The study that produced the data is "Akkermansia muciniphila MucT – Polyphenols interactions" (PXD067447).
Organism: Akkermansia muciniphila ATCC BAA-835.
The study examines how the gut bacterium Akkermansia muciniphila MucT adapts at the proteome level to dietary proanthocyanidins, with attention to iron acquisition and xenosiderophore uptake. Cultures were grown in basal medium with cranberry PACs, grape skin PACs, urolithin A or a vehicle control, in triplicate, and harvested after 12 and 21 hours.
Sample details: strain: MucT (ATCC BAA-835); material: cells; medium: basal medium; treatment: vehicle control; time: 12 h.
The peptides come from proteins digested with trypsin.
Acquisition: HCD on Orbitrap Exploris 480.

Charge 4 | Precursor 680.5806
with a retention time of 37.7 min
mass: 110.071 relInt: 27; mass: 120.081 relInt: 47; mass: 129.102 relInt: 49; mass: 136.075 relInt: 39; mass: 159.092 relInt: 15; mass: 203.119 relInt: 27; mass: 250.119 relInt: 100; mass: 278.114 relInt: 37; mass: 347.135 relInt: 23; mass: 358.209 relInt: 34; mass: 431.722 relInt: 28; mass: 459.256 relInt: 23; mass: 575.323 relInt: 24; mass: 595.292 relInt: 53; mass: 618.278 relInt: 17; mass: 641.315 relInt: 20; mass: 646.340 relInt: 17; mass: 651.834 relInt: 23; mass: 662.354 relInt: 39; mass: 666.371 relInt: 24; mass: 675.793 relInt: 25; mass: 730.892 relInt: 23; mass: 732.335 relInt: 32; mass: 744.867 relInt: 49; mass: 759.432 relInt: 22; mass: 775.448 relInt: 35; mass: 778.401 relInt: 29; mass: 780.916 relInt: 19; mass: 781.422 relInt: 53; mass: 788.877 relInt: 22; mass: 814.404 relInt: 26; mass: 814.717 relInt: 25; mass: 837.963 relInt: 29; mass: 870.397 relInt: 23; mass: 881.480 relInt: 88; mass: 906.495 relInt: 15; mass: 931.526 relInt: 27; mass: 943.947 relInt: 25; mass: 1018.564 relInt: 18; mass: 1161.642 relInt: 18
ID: AFERHPGFDDKDPDWFLEELGAK (prob. 60%)
Annotated peaks: imm(H) 110.071, imm(F) 120.081, y1-H2O 129.102, imm(W) 159.092, y10-H2O^2 595.292, b5 641.315, y6 646.340, y7 759.432, y8 906.495
Likely interfering peptide: AHYAVHVPGGEAIGELTSGVLSPSLMK (4+), giving y5 575.323, y6 662.354, b7 778.401, y9 931.526, y10 1018.564